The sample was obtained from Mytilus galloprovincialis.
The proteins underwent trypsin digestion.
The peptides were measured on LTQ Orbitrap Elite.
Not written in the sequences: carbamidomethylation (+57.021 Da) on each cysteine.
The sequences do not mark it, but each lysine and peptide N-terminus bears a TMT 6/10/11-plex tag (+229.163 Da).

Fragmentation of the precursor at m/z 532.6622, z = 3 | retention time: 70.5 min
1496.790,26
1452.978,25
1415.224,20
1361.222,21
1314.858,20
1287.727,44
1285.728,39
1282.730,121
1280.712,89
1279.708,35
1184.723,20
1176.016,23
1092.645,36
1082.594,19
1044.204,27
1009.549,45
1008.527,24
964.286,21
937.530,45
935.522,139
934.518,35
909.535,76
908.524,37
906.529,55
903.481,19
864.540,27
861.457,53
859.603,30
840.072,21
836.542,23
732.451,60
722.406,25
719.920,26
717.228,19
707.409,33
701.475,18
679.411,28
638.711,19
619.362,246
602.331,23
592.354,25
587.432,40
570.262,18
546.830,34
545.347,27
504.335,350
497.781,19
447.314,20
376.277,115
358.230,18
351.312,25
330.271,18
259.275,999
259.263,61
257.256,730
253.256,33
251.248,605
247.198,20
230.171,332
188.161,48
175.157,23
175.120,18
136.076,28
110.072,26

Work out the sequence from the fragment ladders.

The precursor is at m/z 532.6622, its charge is 3+, and its neutral mass is 1594.965 Da.

The y ladder begins at 19.018 (water plus a proton) and is read from the C-terminus:
y1 376.277: +357.259 = K(+229.16)
y2 447.314: +71.037 = A
y3 504.335: +57.021 = G
y4 619.362: +115.027 = a mass that would fit D
y5 732.451: +113.089 = L/I
y7 1009.549: +277.098 = a gap, perhaps N + Y
Last y ion to whole peptide (MH+): 586.42 = K(+229.16) with the terminal +229.16

b series (read from the N-terminus; start 1.007, a proton):
b1 587.432: +586.425 = K(+229.16) with the terminal +229.16
b2 701.475: +114.043 = N
b3 864.540: +163.065 = Y
b5 1092.645: +228.105 = a gap, perhaps D + L/I, or E + V, or M + P, or N + N
What remains between the final b ion and the whole peptide (MH+, less water)? 485.32 = a gap, perhaps K(+229.16) + Q

Putting the steps together: KNYL[gap 115.027]GAK. This is not a full sequence. Read L as L or I.

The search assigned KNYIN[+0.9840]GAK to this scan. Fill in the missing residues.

The gap of 115.027 is N[+0.9840], calculated 115.027.
Whole peptide: calculated 1594.965 Da, measured 1594.965.

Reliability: near certain, 99%
Peak annotations: 136.076 imm. Y | 230.171 intact tag | 376.277 y1 | 447.314 y2 | 504.335 y3 | 546.830 b5 2+ | 587.432 b1 | 602.331 y4-NH3 | 619.362 y4 | 701.475 b2 | 732.451 y5 | 836.542 a3 | 864.540 b3 | 1009.549 y7 | 1092.645 b5